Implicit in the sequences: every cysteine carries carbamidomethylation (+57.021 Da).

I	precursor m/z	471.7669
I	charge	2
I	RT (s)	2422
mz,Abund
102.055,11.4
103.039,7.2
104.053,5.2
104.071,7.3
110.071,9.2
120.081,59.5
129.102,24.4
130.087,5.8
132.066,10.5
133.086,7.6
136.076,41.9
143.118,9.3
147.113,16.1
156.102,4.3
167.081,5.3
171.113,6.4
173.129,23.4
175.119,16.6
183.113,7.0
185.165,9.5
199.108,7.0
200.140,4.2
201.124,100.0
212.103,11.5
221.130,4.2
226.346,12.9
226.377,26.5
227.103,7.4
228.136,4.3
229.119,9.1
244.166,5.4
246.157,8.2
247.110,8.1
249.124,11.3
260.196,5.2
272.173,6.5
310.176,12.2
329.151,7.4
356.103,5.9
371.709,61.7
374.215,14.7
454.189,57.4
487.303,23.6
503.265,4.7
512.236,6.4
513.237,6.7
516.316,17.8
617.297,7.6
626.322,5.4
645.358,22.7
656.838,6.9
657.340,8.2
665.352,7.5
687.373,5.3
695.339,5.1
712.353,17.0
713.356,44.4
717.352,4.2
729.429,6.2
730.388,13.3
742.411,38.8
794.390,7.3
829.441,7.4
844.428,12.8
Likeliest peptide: LSPEELVR, 99%
Error: +1.1 ppm | Bond coverage: 5 of 7 | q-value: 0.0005 | Protein match: Kinesin light chain 3 (KLC3, Q6P597) | Protein positions: 18-25 | Residues the ladder does not order: E5-V7
Peak assignments:
mz,ion
102.055,imm. E
173.129,a2
175.119,y1
183.113,b2-18
201.124,b2
371.709,y6(2+)
516.316,y4
645.358,y5
742.411,y6
829.441,y7

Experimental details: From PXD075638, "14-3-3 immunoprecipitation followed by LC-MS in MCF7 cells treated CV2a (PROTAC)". The sample was obtained from Homo sapiens. Conditions of this sample: strain: MCF7; material: cells; extract: pan-14-3-3 immunoprecipitation. Proteins were digested with trypsin. The instrument in this experiment was Orbitrap Exploris 480; ions were fragmented by HCD.